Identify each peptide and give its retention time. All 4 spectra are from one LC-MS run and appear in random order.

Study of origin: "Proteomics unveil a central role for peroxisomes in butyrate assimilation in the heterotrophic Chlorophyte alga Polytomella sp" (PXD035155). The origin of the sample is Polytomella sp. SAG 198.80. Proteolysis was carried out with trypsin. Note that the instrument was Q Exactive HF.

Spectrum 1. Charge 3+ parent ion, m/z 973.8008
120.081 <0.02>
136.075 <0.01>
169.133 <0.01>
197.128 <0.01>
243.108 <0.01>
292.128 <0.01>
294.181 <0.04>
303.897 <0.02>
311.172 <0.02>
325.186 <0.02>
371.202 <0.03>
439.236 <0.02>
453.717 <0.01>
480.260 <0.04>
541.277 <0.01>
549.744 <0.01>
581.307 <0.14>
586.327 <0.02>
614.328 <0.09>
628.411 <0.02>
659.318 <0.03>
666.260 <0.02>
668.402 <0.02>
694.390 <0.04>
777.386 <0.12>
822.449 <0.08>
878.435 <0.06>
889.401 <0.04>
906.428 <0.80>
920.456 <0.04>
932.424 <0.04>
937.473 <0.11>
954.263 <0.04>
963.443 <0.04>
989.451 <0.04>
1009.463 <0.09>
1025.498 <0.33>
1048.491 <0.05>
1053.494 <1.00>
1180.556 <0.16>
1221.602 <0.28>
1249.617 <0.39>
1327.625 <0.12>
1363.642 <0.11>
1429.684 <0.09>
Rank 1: RVDGSVYEFPVNQTFNEN[+0.9840]QITWFK
Certainty: confident, 98%
Other candidates: none found
Peak annotations: 120.081: b2-NH3++; 136.075: Imm-Y; 169.133: int PV-CO; 197.128: int PV; 243.108: int NQ; 294.181: y2; 311.172: int PVN; 371.202: b3; 453.717: b8++; 480.260: y3; 581.307: y4; 586.327: a6; 614.328: b6; 694.390: y5; 777.386: b7; 822.449: y6; 878.435: a8; 889.401: b8-NH3; 906.428: b8; 920.456: y7-NH3; 937.473: y7; 1025.498: a9; 1053.494: b9; 1180.556: y9; 1249.617: b11; 1327.625: y10
RT (min): 50.0

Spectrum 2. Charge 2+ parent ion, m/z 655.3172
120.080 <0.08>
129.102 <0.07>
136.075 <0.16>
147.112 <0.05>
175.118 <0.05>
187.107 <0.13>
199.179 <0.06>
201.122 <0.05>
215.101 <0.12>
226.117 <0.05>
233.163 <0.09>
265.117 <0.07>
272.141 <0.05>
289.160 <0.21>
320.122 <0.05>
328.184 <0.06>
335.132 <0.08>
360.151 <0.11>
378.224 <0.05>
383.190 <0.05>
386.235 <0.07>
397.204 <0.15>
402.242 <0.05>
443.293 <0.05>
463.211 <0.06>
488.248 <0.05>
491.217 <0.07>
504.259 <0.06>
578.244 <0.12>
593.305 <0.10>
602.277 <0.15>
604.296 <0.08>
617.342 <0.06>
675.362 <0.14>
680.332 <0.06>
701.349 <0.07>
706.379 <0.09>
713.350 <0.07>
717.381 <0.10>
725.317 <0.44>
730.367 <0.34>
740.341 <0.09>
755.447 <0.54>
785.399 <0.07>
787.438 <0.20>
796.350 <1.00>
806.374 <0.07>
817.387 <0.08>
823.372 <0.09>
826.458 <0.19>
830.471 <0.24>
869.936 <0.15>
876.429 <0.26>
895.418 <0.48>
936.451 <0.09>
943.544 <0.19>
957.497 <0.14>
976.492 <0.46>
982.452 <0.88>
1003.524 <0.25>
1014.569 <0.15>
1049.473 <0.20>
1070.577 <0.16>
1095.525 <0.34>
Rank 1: DVLSVAFSSN[+0.9840]NR
Certainty: probable, 90%
Other candidates: DVLSVAFSSNN[+0.9840]R, unlikely, 5%
Peak annotations (top candidate): 120.080: Imm-F; 175.118: y1; 187.107: a2; 201.122: int LS; 215.101: b2; 289.160: y2; 328.184: b3; 397.204: b4-H2O; 491.217: y4; 578.244: y5; 725.317: y6; 796.350: y7; 895.418: y8; 982.452: y9; 1095.525: y10
RT (min): 33.1

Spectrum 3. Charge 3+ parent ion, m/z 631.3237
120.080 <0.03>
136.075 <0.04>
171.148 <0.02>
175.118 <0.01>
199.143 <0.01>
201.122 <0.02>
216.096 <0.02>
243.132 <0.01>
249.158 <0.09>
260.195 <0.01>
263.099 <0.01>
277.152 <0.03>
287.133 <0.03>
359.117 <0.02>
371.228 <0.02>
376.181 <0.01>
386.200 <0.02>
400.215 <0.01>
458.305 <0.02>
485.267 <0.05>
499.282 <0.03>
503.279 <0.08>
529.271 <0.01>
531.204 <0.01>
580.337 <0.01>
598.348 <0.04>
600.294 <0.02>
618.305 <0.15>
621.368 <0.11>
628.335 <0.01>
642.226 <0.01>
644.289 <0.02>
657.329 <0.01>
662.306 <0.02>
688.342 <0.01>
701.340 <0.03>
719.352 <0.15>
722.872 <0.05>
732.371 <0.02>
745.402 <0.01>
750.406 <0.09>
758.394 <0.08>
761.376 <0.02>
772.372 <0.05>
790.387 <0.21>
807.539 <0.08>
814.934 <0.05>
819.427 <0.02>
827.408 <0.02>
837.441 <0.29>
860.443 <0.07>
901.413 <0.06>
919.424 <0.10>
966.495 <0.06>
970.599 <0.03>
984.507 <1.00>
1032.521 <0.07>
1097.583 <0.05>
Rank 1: VVSQALFDLEATN[+0.9840]NELK
Certainty: probable, 95%
Other candidates: none found
Peak annotations: 120.080: Imm-F; 171.148: a2; 199.143: b2; 260.195: y2; 287.133: int SQA; 359.117: int N[+0.9840]NE; 371.228: y3-H2O; 376.181: int LFD; 386.200: int VSQA; 400.215: int SQAL; 485.267: b5; 503.279: y4; 580.337: b6-H2O; 598.348: b6; 600.294: y5-H2O; 618.305: y5; 701.340: y6-H2O; 719.352: y6; 772.372: y7-H2O; 790.387: y7; 860.443: b8; 901.413: y8-H2O; 919.424: y8; 1032.521: y9
RT (min): 42.0

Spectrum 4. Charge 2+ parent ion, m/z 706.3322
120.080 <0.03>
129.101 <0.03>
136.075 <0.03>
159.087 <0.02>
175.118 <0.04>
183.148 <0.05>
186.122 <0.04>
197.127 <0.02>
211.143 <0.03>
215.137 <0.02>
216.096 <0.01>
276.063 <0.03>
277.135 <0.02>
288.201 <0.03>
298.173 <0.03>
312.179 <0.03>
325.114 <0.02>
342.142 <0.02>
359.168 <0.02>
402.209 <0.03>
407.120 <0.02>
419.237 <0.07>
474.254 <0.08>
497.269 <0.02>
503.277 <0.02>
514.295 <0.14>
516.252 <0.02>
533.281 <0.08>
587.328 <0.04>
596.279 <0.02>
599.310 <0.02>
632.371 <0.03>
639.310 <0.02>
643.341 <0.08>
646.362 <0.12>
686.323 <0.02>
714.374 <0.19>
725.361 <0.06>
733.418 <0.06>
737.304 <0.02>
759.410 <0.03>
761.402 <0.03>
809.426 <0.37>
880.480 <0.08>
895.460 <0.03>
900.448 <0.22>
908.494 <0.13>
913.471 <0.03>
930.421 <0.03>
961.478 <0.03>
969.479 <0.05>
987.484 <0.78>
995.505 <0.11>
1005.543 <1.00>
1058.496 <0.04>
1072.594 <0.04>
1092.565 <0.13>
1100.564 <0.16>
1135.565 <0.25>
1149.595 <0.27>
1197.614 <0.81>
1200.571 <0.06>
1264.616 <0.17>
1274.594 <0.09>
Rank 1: M[+15.9949]N[+0.9840]GSPVYLNPFR
Certainty: confident, 99%
Other candidates: none found
Peak annotations: 120.080: Imm-F; 136.075: Imm-Y; 175.118: y1; 359.168: int NPF; 402.209: y3-NH3; 407.120: b4; 419.237: y3; 503.277: y8++; 516.252: y4-NH3; 533.281: y4; 646.362: y5; 809.426: y6; 908.494: y7; 1005.543: y8; 1149.595: y10; 1264.616: y11
RT (min): 38.6